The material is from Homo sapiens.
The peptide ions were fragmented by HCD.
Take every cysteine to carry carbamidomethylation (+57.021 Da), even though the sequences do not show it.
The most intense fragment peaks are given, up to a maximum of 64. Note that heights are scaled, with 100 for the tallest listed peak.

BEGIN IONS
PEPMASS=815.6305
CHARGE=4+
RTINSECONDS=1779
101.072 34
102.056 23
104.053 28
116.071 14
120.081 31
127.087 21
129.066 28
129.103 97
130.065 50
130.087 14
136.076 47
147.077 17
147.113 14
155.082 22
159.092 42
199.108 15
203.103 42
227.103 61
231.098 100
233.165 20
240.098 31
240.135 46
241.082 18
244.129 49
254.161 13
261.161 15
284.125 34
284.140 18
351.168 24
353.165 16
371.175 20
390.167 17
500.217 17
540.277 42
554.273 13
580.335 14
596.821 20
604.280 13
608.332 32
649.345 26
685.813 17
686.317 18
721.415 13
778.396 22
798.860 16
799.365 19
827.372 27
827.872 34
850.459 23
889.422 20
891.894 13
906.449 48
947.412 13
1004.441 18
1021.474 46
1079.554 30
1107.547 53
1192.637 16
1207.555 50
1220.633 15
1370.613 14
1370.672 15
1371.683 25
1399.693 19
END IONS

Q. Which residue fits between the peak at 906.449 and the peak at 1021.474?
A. Delta = 115.025; match: aspartate (D) (residue mass 115.027).

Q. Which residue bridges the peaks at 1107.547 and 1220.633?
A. The step is 113.086; leucine or isoleucine (L/I) has residue mass 113.084 and matches it.

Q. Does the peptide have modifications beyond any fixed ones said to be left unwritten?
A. Reportable modification: yes; cyclisation to pyroglutamate on the N-terminus.

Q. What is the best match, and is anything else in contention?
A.
1. [Gln->pyro-Glu]-QKMEPRAPWIEQEGPEYWDQETRNMK	confident

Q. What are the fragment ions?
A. {"imm(Q)": 101.072, "imm(E)": 102.056, "imm(M)": 104.053, "y1-H2O+": 129.103, "y1-NH3+": 130.087, "imm(Y)": 136.076, "y1+": 147.113, "imm(W)": 159.092, "b2+": 240.135, "int. EGP": 284.125, "b3-H2O+": 353.165, "b3+": 371.175, "int. PEY": 390.167, "b4+": 500.217, "b9++": 554.273, "y9++": 604.280, "int. PRAPW": 608.332, "y5+": 649.345, "y10++": 685.813, "y10++ M+1": 686.317, "int. PRAPWI": 721.415, "y6+": 778.396, "y12++": 798.860, "y12++ M+1": 799.365, "y13++": 827.372, "y13++ M+1": 827.872, "y7-NH3+": 889.422, "y14++": 891.894, "y7+": 906.449, "y15-NH3++": 947.412, "y8-NH3+": 1004.441, "y8+": 1021.474, "a9+": 1079.554, "b9+": 1107.547, "a10+": 1192.637, "y9+": 1207.555, "b10+": 1220.633, "y10+": 1370.613}

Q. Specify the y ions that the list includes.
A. y1, y5, y6, y7, y8, y9, y10, y12, y13 and y14.

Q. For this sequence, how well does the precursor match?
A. Using the theoretical m/z of 815.6288, one obtains an error of +2.0 ppm.